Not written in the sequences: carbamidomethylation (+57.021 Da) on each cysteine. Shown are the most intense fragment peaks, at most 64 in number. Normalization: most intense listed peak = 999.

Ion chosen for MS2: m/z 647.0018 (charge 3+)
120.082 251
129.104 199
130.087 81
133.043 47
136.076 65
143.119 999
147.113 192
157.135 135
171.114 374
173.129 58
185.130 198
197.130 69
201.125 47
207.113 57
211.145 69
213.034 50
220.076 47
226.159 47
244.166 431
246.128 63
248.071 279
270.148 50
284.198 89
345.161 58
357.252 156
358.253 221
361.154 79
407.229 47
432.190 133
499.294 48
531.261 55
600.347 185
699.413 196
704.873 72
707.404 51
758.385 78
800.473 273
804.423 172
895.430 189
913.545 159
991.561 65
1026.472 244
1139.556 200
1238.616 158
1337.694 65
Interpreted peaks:
  147.11 y1
  244.17 y2
  407.23 y3
  895.43 y7
  1026.47 y8
  1139.56 y9
  1238.62 y10
  1337.69 y11
  704.87 y12^2+
  171.11 b2
  531.26 b5
  129.10 y1-18
  130.09 y1-17
  246.13 y4-17^2+
  143.12 a2
  157.14 int(LA-28)
  173.13 int(IS-28)
  185.13 int(LA)
  201.13 int(IS)
  220.08 int(SC-28)
  248.07 int(SC)
  284.20 int(LAV)
  345.16 int(CLA)
  361.15 int(ISC)
  432.19 int(SCLA)
  133.04 Imm-C(cam)
  136.08 Imm-Y
ID: GISCLAVVLMHSYTYPK
Conf.: 0.99
Modifications: only the fixed ones; Calculated monoisotopic mass: 1937.9743 Da; Precursor error: +4.8 ppm; Bond coverage: 10 of 16; Observed mass: 1937.984 Da

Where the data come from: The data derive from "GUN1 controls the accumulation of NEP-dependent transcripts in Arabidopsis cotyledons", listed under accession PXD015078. Species sampled: Arabidopsis thaliana. Sample conditions: strain: Col-0; genotype: wild type; material: seedlings (cotyledons); treatment: lincomycin; time: 6 days after sowing; extract: soluble protein fraction. Digested with trypsin. For these measurements the instrument was Q Exactive.